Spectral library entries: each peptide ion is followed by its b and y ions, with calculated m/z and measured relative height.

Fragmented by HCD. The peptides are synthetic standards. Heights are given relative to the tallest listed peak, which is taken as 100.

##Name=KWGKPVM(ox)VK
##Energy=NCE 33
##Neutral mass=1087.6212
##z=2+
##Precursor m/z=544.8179
| Product m/z | Relative | annotation |
| --- | --- | --- |
| 147.113 | 25 | y(1) |
| 246.181 | 12 | y(2) |
| 315.182 | 16 | b(2) |
| 372.203 | 11 | b(3) |
| 393.217 | 20 | y(3) |
| 422.231 | 5 | b(7)^2+ |
| 471.765 | 6 | b(8)^2+ |
| 480.770 | 34 | y(8)^2+ |
| 492.285 | 3 | y(4) |
| 500.298 | 14 | b(4) |
| 589.338 | 100 | y(5) |
| 696.419 | 6 | b(6) |
| 717.433 | 9 | y(6) |
| 774.454 | 92 | y(7) |
| 843.455 | 8 | b(7) |
| 942.523 | 9 | b(8) |
| 960.534 | 62 | y(8) |

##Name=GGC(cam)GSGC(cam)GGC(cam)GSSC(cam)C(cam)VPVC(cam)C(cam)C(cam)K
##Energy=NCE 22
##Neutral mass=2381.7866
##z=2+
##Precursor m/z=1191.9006
| Product m/z | Relative | annotation |
| --- | --- | --- |
| 307.143 | 3 | y(2) |
| 467.174 | 6 | y(3) |
| 627.205 | 20 | y(4) |
| 636.186 | 2 | b(7) |
| 726.273 | 2 | y(5) |
| 750.229 | 1 | b(9) |
| 823.326 | 100 | y(6) |
| 910.260 | 3 | b(10) |
| 922.394 | 4 | y(7) |
| 954.326 | 3 | y(16)^2+ |
| 967.281 | 2 | b(11) |
| 982.837 | 11 | y(17)^2+ |
| 1026.353 | 5 | y(18)^2+ |
| 1054.313 | 3 | b(12) |
| 1054.864 | 8 | y(19)^2+ |
| 1082.425 | 5 | y(8) |
| 1134.879 | 8 | y(20)^2+ |
| 1141.346 | 3 | b(13) |
| 1163.390 | 2 | y(21)^2+ |
| 1242.456 | 5 | y(9) |
| 1301.376 | 2 | b(14) |
| 1329.488 | 7 | y(10) |
| 1416.520 | 3 | y(11) |
| 1461.407 | 3 | b(15) |
| 1473.541 | 7 | y(12) |
| 1560.475 | 47 | b(16) |
| 1633.572 | 2 | y(13) |
| 1690.593 | 3 | y(14) |
| 1747.615 | 7 | y(15) |
| 1756.596 | 10 | b(18) |
| 1916.627 | 2 | b(19) |

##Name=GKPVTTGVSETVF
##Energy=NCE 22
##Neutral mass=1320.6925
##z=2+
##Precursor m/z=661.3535
| Product m/z | Relative | annotation |
| --- | --- | --- |
| 166.086 | 79 | y(1) |
| 186.124 | 100 | b(2) |
| 265.155 | 56 | y(2) |
| 366.202 | 12 | y(3) |
| 382.245 | 26 | b(4) |
| 478.756 | 5 | b(10)^2+ |
| 483.293 | 18 | b(5) |
| 495.245 | 4 | y(4) |
| 529.280 | 65 | b(11)^2+ |
| 578.814 | 95 | b(12)^2+ |
| 582.277 | 12 | y(5) |
| 584.340 | 10 | b(6) |
| 641.362 | 3 | b(7) |
| 738.367 | 3 | y(7) |
| 740.430 | 28 | b(8) |
| 827.462 | 5 | b(9) |
| 839.415 | 5 | y(8) |
| 940.462 | 8 | y(9) |
| 956.505 | 18 | b(10) |
| 1039.531 | 27 | y(10) |
| 1057.552 | 62 | b(11) |
| 1136.583 | 18 | y(11) |
| 1156.621 | 40 | b(12) |

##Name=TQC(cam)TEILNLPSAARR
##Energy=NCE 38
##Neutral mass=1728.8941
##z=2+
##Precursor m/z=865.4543
| Product m/z | Relative | annotation |
| --- | --- | --- |
| 175.119 | 88 | y(1) |
| 230.114 | 100 | b(2) |
| 331.220 | 4 | y(2) |
| 385.735 | 4 | y(7)^2+ |
| 390.144 | 29 | b(3) |
| 402.257 | 4 | y(3) |
| 442.757 | 5 | y(8)^2+ |
| 491.192 | 12 | b(4) |
| 499.299 | 9 | y(9)^2+ |
| 555.841 | 27 | y(10)^2+ |
| 620.234 | 23 | b(5) |
| 620.362 | 4 | y(11)^2+ |
| 657.379 | 47 | y(6) |
| 670.886 | 10 | y(12)^2+ |
| 733.319 | 10 | b(6) |
| 750.901 | 23 | y(13)^2+ |
| 770.463 | 13 | y(7) |
| 814.930 | 7 | y(14)^2+ |
| 846.403 | 3 | b(7) |
| 884.506 | 22 | y(8) |
| 960.445 | 3 | b(8) |
| 997.590 | 23 | y(9) |
| 1073.530 | 5 | b(9) |
| 1110.674 | 12 | y(10) |
| 1239.717 | 6 | y(11) |
| 1340.765 | 8 | y(12) |
| 1500.795 | 7 | y(13) |
| 1555.790 | 6 | b(14) |

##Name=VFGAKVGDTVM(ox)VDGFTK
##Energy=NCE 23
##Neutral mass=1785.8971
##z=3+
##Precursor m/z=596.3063
| Product m/z | Relative | annotation |
| --- | --- | --- |
| 147.113 | 2 | y(1) |
| 247.144 | 18 | b(2) |
| 304.166 | 1 | b(3) |
| 375.203 | 3 | b(4) |
| 407.194 | 12 | y(7)^2+ |
| 438.235 | 5 | b(9)^2+ |
| 452.250 | 4 | y(4) |
| 456.728 | 4 | y(8)^2+ |
| 487.769 | 4 | b(10)^2+ |
| 561.287 | 7 | b(11)^2+ |
| 567.277 | 8 | y(5) |
| 602.366 | 2 | b(6) |
| 666.346 | 15 | y(6) |
| 706.858 | 3 | y(13)^2+ |
| 742.377 | 3 | y(14)^2+ |
| 770.887 | 100 | y(15)^2+ |
| 774.414 | 2 | b(8) |
| 813.381 | 33 | y(7) |
| 844.422 | 31 | y(16)^2+ |
| 875.462 | 17 | b(9) |
| 912.450 | 2 | y(8) |
| 974.531 | 5 | b(10) |
| 1185.546 | 2 | y(11) |
| 1284.614 | 1 | y(12) |

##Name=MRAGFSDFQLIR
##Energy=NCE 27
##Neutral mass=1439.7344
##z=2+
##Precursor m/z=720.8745
| Product m/z | Relative | annotation |
| --- | --- | --- |
| 175.119 | 33 | y(1) |
| 676.414 | 100 | y(5) |
| 765.335 | 100 | b(7) |
| 1153.600 | 33 | y(10) |

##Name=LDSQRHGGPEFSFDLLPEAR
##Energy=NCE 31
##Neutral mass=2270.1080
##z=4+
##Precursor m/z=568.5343
| Product m/z | Relative | annotation |
| --- | --- | --- |
| 175.119 | 5 | y(1) |
| 229.118 | 2 | b(2) |
| 236.629 | 23 | y(4)^2+ |
| 246.156 | 18 | y(2) |
| 293.171 | 2 | y(5)^2+ |
| 375.199 | 5 | y(3) |
| 472.251 | 100 | y(4) |
| 539.257 | 8 | b(10)^2+ |
| 585.336 | 10 | y(5) |
| 600.310 | 2 | b(5) |
| 612.791 | 13 | b(11)^2+ |
| 656.307 | 16 | b(12)^2+ |
| 698.420 | 4 | y(6) |
| 729.842 | 5 | b(13)^2+ |
| 737.369 | 3 | b(6) |
| 739.370 | 1 | y(13)^2+ |
| 787.355 | 99 | b(14)^2+ |
| 794.390 | 2 | b(7) |
| 813.446 | 4 | y(7) |
| 843.897 | 26 | b(15)^2+ |
| 851.412 | 1 | b(8) |
| 900.439 | 2 | b(16)^2+ |
| 1077.507 | 1 | b(10) |

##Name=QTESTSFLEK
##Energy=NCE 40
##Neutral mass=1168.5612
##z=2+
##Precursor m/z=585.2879
| Product m/z | Relative | annotation |
| --- | --- | --- |
| 147.113 | 100 | y(1) |
| 230.114 | 16 | b(2) |
| 276.155 | 81 | y(2) |
| 389.239 | 69 | y(3) |
| 536.308 | 41 | y(4) |
| 623.340 | 52 | y(5) |
| 724.388 | 35 | y(6) |
| 811.420 | 41 | y(7) |
| 940.462 | 19 | y(8) |
| 1041.510 | 6 | y(9) |

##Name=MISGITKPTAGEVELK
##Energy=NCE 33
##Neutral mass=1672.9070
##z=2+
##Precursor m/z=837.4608
| Product m/z | Relative | annotation |
| --- | --- | --- |
| 147.113 | 18 | y(1) |
| 245.132 | 24 | b(2) |
| 260.197 | 30 | y(2) |
| 332.164 | 7 | b(3) |
| 389.185 | 33 | b(4) |
| 389.239 | 8 | y(3) |
| 488.308 | 10 | y(4) |
| 502.269 | 12 | b(5) |
| 536.306 | 2 | y(10)^2+ |
| 586.830 | 2 | y(11)^2+ |
| 593.810 | 5 | b(12)^2+ |
| 603.317 | 7 | b(6) |
| 617.350 | 2 | y(5) |
| 643.345 | 3 | b(13)^2+ |
| 671.882 | 7 | y(13)^2+ |
| 674.372 | 7 | y(6) |
| 707.866 | 1 | b(14)^2+ |
| 715.398 | 30 | y(14)^2+ |
| 731.412 | 5 | b(7) |
| 745.409 | 6 | y(7) |
| 771.940 | 5 | y(15)^2+ |
| 828.465 | 7 | b(8) |
| 846.457 | 5 | y(8) |
| 929.512 | 1 | b(9) |
| 943.509 | 100 | y(9) |
| 1000.550 | 3 | b(10) |
| 1057.571 | 1 | b(11) |
| 1071.604 | 18 | y(10) |
| 1172.652 | 38 | y(11) |
| 1186.614 | 9 | b(12) |
| 1285.682 | 6 | b(13) |
| 1342.758 | 5 | y(13) |
| 1414.725 | 9 | b(14) |
| 1429.790 | 19 | y(14) |
| 1527.809 | 2 | b(15) |

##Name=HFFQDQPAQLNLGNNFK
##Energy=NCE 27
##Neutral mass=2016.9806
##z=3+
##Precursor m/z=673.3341
| Product m/z | Relative | annotation |
| --- | --- | --- |
| 147.113 | 3 | y(1) |
| 280.634 | 3 | b(4)^2+ |
| 285.135 | 10 | b(2) |
| 294.181 | 4 | y(2) |
| 338.148 | 10 | b(5)^2+ |
| 402.177 | 18 | b(6)^2+ |
| 408.224 | 2 | y(3) |
| 432.203 | 7 | b(3) |
| 450.704 | 18 | b(7)^2+ |
| 460.253 | 1 | y(8)^2+ |
| 486.222 | 12 | b(8)^2+ |
| 522.267 | 5 | y(4) |
| 524.283 | 6 | y(9)^2+ |
| 550.251 | 6 | b(9)^2+ |
| 560.262 | 14 | b(4) |
| 579.289 | 40 | y(5) |
| 606.793 | 11 | b(10)^2+ |
| 608.328 | 26 | y(11)^2+ |
| 675.289 | 18 | b(5) |
| 692.373 | 19 | y(6) |
| 720.357 | 8 | b(12)^2+ |
| 803.347 | 100 | b(6) |
| 806.416 | 46 | y(7) |
| 919.500 | 36 | y(8) |
| 971.437 | 21 | b(8) |
| 1047.558 | 32 | y(9) |
| 1099.496 | 20 | b(9) |
| 1118.595 | 6 | y(10) |
| 1212.580 | 3 | b(10) |
| 1215.648 | 12 | y(11) |

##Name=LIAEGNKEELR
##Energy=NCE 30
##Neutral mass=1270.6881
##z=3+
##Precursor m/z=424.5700
| Product m/z | Relative | annotation |
| --- | --- | --- |
| 175.119 | 12 | y(1) |
| 227.175 | 11 | b(2) |
| 288.203 | 28 | y(2) |
| 337.695 | 5 | y(5)^2+ |
| 394.717 | 5 | y(6)^2+ |
| 417.246 | 15 | y(3) |
| 423.227 | 31 | y(7)^2+ |
| 487.749 | 21 | y(8)^2+ |
| 523.267 | 100 | y(9)^2+ |
| 546.288 | 29 | y(4) |
| 579.809 | 19 | y(10)^2+ |
| 674.383 | 14 | y(5) |
| 788.426 | 7 | y(6) |
| 845.448 | 34 | y(7) |
| 974.490 | 8 | y(8) |
| 1045.527 | 3 | y(9) |